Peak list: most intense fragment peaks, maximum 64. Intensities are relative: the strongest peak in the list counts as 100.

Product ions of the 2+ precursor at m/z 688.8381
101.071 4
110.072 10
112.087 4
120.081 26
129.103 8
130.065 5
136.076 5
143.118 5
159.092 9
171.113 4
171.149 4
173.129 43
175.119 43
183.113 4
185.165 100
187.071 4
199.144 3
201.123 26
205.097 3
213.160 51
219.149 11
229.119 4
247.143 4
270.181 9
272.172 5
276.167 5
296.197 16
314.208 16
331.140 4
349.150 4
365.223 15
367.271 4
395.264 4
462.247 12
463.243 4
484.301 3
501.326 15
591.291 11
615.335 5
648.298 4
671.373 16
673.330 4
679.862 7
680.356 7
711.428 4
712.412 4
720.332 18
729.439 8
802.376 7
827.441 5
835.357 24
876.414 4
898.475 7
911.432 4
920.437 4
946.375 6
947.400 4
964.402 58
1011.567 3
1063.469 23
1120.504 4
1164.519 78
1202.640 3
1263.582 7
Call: IVTVEDEEWTR (prob. 99%)
Modified residues: none
Chemical formula: C60H93N15O22
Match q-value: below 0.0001
Protein: 2-methylcitrate dehydratase 2 (prpD, Q0RFS8)
Residues: 375-385
Protein's organism: Frankia alni
Precursor neutral mass: 1375.662 Da
Labelled peaks: 175.119 -> y1, 276.167 -> y2, 462.247 -> y3, 591.291 -> y4, 720.332 -> y5, 835.357 -> y6, 964.402 -> y7, 1063.469 -> y8, 1164.519 -> y9, 1263.582 -> y10, 213.160 -> b2, 314.208 -> b3, 296.197 -> b3-H2O, 395.264 -> b4-H2O, 185.165 -> a2, 173.129 -> internal VT-CO, 183.113 -> internal VT-H2O, 201.123 -> internal VT, 229.119 -> internal VE, 112.087 -> imm R-NH3, 159.092 -> imm W

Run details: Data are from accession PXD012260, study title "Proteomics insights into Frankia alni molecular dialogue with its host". Sample origin: Frankia alni ACN14a. The sample: strain: ACN14a. The sample was digested using trypsin. Spectrometer: Q Exactive.